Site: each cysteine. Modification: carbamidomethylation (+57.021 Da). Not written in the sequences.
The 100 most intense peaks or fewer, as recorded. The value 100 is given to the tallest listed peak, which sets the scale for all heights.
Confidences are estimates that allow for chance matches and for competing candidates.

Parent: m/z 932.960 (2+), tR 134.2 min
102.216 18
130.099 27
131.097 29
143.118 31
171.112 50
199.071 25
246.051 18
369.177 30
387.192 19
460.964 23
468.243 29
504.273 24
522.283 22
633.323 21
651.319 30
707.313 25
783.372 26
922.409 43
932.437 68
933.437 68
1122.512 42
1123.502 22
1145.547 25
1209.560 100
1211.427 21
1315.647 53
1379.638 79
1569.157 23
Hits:
1. GLESVGLSSLQSGM[Oxidation]DNVR [90%]
Share of listed intensity explained: 50%
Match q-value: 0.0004
Measured neutral mass: 1863.905 Da
Order taken from the database: G1-L2, G6-L7, S9-L10, Q11-S12, G13-R18
Interpreted peaks:
mz,ion
707.313,y(6)
922.409,y(8)
1122.512,y(10)
1209.560,y(11)
1379.638,y(13)
783.372,y(15)++
171.112,b(2)
387.192,b(4)
1145.547,y(11)-CH4SO
369.177,b(4)-H2O
468.243,b(5)-H2O
143.118,a(2)

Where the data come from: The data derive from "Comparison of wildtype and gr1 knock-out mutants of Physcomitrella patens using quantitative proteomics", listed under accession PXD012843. The sample under study is from Physcomitrium patens. The sample: material: protonema; treatment: high light; time: 1 h; mixed genotypes: wild type background (plastid roGFP2 sensor line) and gr1 knockout. The protease used was trypsin. Precursors were fragmented using HCD; instrument: Q Exactive.